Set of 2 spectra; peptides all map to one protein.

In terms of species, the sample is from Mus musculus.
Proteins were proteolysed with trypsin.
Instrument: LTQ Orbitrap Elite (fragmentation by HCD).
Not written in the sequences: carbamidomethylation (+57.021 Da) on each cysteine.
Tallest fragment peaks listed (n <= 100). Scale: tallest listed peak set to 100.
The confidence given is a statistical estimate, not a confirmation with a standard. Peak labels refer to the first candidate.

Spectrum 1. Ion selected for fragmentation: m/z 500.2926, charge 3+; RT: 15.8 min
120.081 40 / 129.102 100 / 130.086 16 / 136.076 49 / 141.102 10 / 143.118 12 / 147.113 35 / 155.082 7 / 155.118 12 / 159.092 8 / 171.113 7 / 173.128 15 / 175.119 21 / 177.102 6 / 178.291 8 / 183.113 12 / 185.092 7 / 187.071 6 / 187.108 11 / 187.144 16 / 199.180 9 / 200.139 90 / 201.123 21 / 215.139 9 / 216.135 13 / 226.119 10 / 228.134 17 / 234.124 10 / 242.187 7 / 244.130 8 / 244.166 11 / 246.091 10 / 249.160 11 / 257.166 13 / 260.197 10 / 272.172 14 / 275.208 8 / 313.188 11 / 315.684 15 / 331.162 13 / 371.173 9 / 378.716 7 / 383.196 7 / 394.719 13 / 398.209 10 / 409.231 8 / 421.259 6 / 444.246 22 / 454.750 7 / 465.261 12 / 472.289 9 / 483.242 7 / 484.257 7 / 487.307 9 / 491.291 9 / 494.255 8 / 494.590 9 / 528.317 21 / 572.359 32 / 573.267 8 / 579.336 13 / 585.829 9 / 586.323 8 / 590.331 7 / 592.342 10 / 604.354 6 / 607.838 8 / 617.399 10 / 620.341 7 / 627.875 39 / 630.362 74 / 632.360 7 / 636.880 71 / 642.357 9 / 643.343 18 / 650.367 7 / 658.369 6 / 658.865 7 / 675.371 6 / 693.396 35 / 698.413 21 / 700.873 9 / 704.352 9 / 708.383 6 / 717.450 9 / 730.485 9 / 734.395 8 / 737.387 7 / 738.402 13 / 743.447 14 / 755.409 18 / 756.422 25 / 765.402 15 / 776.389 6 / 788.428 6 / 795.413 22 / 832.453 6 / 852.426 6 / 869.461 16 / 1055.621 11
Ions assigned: 147.113 is y1; 260.197 is y2; 630.362 is y5; 315.684 is y5 2+; 743.447 is y6; 1055.621 is y9; 528.317 is y9 2+; 585.829 is y10 2+; 693.396 is y12 2+; 201.123 is b2; 444.246 is b4; 756.422 is b7; 378.716 is b7 2+; 620.341 is b11 2+; 129.102 is y1-H2O; 130.086 is y1-NH3; 242.187 is y2-H2O; 183.113 is b2-H2O; 173.128 is a2; 313.188 is int(PSK); 331.162 is int(SKD); 371.173 is int(PSW); 484.257 is int(IPSW); 159.092 is imm. W
Hits:
1. ISKDPSKIPSWLK [confident]
Further peaks fit a co-eluting peptide: QADLYISEGLHPR (3+, m/z 500.26): 175.119 is y1; 272.172 is y2; 409.231 is y3; 579.336 is y5; 708.383 is y6; 795.413 is y7

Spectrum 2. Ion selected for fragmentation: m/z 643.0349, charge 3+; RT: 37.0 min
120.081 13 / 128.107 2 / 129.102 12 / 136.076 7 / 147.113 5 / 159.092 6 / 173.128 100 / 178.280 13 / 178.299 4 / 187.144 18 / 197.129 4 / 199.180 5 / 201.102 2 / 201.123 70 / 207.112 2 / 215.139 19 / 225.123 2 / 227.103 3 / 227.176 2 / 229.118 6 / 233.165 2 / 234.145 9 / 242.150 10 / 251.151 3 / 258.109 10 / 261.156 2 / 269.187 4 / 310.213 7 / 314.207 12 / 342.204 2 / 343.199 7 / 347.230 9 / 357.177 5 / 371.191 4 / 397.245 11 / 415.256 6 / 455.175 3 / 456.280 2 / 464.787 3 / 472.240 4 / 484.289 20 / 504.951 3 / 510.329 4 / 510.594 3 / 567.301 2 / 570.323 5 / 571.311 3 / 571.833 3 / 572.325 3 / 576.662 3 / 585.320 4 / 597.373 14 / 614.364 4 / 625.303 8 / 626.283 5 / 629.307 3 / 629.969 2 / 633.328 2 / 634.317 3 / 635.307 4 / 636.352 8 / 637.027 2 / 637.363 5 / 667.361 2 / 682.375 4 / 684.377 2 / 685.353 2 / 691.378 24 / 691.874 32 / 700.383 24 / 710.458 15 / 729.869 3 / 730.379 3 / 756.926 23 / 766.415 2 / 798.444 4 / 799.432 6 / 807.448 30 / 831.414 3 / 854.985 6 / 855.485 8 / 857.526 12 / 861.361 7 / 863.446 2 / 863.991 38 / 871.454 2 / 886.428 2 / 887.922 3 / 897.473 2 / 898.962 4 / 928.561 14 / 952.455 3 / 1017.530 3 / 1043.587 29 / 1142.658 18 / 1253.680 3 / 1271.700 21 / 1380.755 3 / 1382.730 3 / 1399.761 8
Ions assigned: 147.113 is y1; 234.145 is y2; 347.230 is y3; 484.289 is y4; 597.373 is y5; 710.458 is y6; 857.526 is y7; 928.561 is y8; 464.787 is y8 2+; 1043.587 is y9; 1142.658 is y10; 571.833 is y10 2+; 1271.700 is y11; 636.352 is y11 2+; 1399.761 is y12; 700.383 is y12 2+; 756.926 is y13 2+; 807.448 is y14 2+; 863.991 is y15 2+; 201.123 is b2; 314.207 is b3; 415.256 is b4; 129.102 is y1-H2O; 1253.680 is y11-H2O; 1382.730 is y12-NH3; 691.378 is y12-H2O 2+; 691.874 is y12-NH3 2+; 798.444 is y14-H2O 2+; 854.985 is y15-H2O 2+; 855.485 is y15-NH3 2+; 397.245 is b4-H2O; 510.329 is b5-H2O; 173.128 is a2; 637.027 is precursor-H2O 3+; 637.363 is precursor-NH3 3+; 187.144 is int(LT-CO); 197.129 is int(LT-H2O); 199.180 is int(LL-CO); 215.139 is int(LT); 227.176 is int(LL); 229.118 is int(EV); 242.150 is int(IQ); 251.151 is int(LH); 258.109 is int(QE); 343.199 is int(TIQ); 357.177 is int(QEV); 371.191 is int(IQE); 456.280 is int(LTIQ); 472.240 is int(TIQE); 120.081 is imm. F
Hits:
1. SLLTIQEVDAFLLHLSK [confident]

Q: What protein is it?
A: DNA ligase 3 (Lig3, P97386).

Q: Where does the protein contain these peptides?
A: SLLTIQEVDAFLLHLSK (375-391), ISKDPSKIPSWLK (755-767).

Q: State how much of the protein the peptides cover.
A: Sequence coverage is 3% (30 of 1015 residues).